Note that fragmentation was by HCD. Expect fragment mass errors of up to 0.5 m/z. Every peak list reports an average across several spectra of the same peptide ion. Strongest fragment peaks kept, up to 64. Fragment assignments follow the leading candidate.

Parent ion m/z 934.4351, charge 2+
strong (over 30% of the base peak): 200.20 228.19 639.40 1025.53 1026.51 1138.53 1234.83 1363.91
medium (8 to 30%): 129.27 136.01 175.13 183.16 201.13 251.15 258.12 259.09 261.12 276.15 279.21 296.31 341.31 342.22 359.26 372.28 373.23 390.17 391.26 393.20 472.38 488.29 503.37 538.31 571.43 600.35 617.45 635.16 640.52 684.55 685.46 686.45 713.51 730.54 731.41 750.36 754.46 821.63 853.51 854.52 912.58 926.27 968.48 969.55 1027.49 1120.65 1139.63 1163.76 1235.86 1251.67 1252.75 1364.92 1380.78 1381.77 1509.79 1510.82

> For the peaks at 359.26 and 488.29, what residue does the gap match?
The separation is 129.03, consistent with glutamate (E) at residue mass 129.04.

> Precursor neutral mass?
Neutral mass = 2 × (m/z − 1.00728) = 1866.856 Da.

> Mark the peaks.
129.27: y1-H2O, 200.20: a2, 228.19: b2, 276.15: y2, 341.31: b3-H2O, 359.26: b3, 373.23: y3-H2O, 391.26: y3, 488.29: b4, 538.31: y4, 600.35: b5-NH3, 617.45: b5 or y11-H2O^2+, 639.40: y5, 640.52: y5 isotope, 713.51: b6-NH3, 730.54: b6, 731.41: b6 isotope, 754.46: y6, 853.51: y7, 854.52: y7 isotope, 968.48: y8, 969.55: y8 isotope, 1025.53: y9, 1026.51: y9 isotope, 1138.53: y10, 1139.63: y10 isotope, 1251.67: y11, 1252.75: y11 isotope, 1380.78: y12, 1381.77: y12 isotope, 1509.79: y13, 1510.82: y13 isotope

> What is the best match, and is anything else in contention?
NLMEELIGDVDTFDEK (almost certain)